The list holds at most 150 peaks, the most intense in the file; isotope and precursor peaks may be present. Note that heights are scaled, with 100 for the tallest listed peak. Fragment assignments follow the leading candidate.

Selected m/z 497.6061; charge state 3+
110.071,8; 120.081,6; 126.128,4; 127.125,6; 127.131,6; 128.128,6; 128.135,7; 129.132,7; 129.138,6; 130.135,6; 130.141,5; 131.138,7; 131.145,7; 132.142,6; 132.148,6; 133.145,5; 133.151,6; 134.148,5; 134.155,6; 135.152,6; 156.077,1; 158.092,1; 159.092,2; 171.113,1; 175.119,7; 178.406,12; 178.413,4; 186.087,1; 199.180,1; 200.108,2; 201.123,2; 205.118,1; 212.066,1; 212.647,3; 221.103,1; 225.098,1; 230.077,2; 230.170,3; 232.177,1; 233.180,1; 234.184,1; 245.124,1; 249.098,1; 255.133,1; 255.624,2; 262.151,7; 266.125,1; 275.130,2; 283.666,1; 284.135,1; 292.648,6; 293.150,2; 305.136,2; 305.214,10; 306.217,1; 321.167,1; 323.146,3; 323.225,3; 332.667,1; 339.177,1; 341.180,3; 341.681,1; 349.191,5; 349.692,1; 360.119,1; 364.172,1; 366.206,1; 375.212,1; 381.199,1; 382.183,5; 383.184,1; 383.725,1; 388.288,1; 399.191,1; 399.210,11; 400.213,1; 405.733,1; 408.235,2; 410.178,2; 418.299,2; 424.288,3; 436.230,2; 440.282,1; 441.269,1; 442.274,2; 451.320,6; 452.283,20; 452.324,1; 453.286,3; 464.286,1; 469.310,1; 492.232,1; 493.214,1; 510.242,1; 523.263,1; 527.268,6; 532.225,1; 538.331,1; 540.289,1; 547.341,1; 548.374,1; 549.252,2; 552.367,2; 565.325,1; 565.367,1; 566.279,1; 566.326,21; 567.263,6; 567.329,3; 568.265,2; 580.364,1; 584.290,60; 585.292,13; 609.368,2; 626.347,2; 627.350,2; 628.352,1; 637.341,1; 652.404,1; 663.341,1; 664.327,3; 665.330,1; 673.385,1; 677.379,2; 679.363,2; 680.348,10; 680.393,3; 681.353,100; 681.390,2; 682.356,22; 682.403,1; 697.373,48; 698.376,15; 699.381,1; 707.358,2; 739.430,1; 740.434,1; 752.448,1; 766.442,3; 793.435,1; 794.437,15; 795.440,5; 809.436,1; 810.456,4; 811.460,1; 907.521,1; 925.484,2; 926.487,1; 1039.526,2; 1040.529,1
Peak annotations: 175.119 is y(1) +R, 262.151 is y(2) +S, 399.210 is y(3) +H, 200.108 is y(3) 2+, 527.268 is y(4) +Q, 584.290 is y(5) +G, 292.648 is y(5) 2+, 697.373 is y(6) +L, 349.191 is y(6) 2+, 810.456 is y(7) +I, 405.733 is y(7) 2+, 925.484 is y(8) +D, 1039.526 is y(9) +N, 452.283 is b(1) +(tmtpro)-F, 566.326 is b(2) +N, 681.353 is b(3) +D, 794.437 is b(4) +I, 907.521 is b(5) +L, 158.092 is y(1)-NH3, 245.124 is y(2)-NH3, 381.199 is y(3)-H2O, 382.183 is y(3)-NH3, 510.242 is y(4)-NH3, 255.133 is y(4)-H2O 2+, 255.624 is y(4)-NH3 2+, 566.279 is y(5)-H2O, 567.263 is y(5)-NH3, 284.135 is y(5)-NH3 2+, 679.363 is y(6)-H2O, 680.348 is y(6)-NH3, 793.435 is y(7)-NH3, 663.341 is b(3)-H2O, 664.327 is b(3)-NH3, 424.288 is a(1), 538.331 is a(2), 766.442 is a(4), 171.113 is int. LG, 186.087 is int. GQ, 225.098 is int. HS, 230.077 is int. ND, 266.125 is int. QH, 323.146 is int. GQH, 410.178 is int. GQHS, 436.230 is int. LGQH, 110.071 is imm(H), 120.081 is imm(F), 305.214 is intact tag, 126.128 is reporter, 127.125 is reporter, 127.131 is reporter, 128.128 is reporter, 128.135 is reporter, 129.132 is reporter, 129.138 is reporter, 130.135 is reporter, 130.141 is reporter, 131.138 is reporter, 131.145 is reporter, 132.142 is reporter, 132.148 is reporter, 133.145 is reporter, 133.151 is reporter, 134.148 is reporter, 134.155 is reporter, 135.152 is reporter, 293.150 is y(5) 2+ iso1, 306.217 is intact tag iso1, 349.692 is y(6) 2+ iso1, 383.184 is y(3)-NH3 iso1, 400.213 is y(3) iso1, 453.286 is b(1) iso1, 567.329 is b(2) iso1, 568.265 is y(5)-NH3 iso1, 585.292 is y(5) iso1, 665.330 is b(3)-NH3 iso1, 682.356 is b(3) iso1, 698.376 is y(6) iso1, 699.381 is y(6) iso2, 795.440 is b(4) iso1, 811.460 is y(7) iso1, 926.487 is y(8) iso1, 1040.529 is y(9) iso1
Putative peptide: (tmtpro)-FNDILGQHSR
How sure: 0.99
Modified residues: a TMTpro tag on the N-terminus | Cleavages seen: 9 of 9 | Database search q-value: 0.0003 | Source protein: Casein kinase II subunit alpha' (CSNK2A2, P19784) | Organism: Homo sapiens | Neutral mass: 1489.796 Da | Peptide ends: one end was not made by the enzyme | Order not fixed by the main ion series: none

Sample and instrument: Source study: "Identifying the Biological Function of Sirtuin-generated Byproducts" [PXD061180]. Source species: Homo sapiens. Conditions of this sample: strain: HCT116; material: cell lysate; extract: soluble fraction after 48-58 °C heat gradient; multiplexed treatments: water control, O-acetyl-ADP-ribose, ADP-ribose, nicotinamide, NAD, AMP (1 mM each). The proteins underwent trypsin digestion. Fragment spectra were generated by HCD and measured on Orbitrap Fusion Lumos.